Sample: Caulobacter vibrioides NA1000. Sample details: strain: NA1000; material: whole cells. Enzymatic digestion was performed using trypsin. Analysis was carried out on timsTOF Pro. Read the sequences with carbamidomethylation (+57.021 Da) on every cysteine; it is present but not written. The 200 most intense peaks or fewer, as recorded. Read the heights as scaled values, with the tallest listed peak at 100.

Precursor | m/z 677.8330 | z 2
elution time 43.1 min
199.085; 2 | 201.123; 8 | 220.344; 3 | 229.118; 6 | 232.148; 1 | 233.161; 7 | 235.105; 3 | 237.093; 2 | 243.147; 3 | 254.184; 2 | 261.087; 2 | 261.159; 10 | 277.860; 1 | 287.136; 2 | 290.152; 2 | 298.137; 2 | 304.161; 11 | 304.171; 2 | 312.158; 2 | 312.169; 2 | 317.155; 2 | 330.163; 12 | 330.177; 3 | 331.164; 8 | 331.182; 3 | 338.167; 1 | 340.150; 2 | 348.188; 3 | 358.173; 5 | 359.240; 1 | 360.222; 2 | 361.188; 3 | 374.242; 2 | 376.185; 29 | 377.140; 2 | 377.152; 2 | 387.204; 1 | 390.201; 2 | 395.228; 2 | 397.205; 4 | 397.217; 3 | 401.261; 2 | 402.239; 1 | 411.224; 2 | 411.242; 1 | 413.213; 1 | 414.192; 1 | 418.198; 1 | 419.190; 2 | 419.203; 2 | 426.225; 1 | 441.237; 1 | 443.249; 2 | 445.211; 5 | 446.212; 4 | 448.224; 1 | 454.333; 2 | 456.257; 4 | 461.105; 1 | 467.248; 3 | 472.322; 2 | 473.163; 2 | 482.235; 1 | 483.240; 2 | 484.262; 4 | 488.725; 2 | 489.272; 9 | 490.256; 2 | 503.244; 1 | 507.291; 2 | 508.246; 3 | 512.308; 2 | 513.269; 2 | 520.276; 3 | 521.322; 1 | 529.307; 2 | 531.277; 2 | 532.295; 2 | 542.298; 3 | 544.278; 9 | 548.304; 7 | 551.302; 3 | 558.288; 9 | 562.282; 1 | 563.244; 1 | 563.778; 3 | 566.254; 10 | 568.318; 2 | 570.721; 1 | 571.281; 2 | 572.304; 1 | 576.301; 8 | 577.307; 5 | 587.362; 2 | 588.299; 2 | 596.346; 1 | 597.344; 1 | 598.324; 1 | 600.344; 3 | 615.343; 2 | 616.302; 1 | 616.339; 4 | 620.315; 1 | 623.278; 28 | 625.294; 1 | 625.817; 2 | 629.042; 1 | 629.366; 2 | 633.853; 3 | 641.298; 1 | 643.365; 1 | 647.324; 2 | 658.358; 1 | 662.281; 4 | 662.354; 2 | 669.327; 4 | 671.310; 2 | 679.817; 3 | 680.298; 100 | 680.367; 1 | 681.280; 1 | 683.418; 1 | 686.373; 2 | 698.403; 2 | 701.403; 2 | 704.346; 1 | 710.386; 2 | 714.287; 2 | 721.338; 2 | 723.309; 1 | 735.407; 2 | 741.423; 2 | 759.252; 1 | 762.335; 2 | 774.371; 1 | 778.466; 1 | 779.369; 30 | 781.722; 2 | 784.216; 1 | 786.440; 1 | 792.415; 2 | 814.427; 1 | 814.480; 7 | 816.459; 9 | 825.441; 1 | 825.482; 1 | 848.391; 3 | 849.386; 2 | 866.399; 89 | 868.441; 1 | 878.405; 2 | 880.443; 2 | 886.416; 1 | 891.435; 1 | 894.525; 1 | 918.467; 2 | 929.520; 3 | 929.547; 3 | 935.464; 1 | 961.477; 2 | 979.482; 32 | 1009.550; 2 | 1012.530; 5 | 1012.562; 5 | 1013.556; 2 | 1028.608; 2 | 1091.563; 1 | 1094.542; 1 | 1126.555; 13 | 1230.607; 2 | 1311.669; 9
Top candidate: DLFLSVGGFDER
ID confidence: 99%
PTMs: none; Chemical formula: C61H91N15O20; Intensity explained: 58%; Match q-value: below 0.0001
Fragment matches: 680.298: y6, 866.399: y8, 979.482: y9, 779.369: y7, 376.185: b3, 623.278: y5, 1126.555: y10, 304.161: y2, 261.159: LF internal, 566.254: y4, 558.288: b5-H2O, 489.272: b4, 201.123: a2, 576.301: b5, 548.304: a5, 229.118: b2, 577.307: b5 13C, 358.173: b3-H2O, 662.281: y6-H2O, 669.327: p-NH3 2+, 348.188: a3, 563.778: y10 2+, 361.188: VGGF internal, 848.391: y8-H2O, 918.467: b9-H2O, 849.386: y8-H2O 13C, 419.190: y3, 374.242: LFL internal, 961.477: y9-H2O, 287.136: y2-NH3, 762.335: y7-NH3, 620.315: y11 2+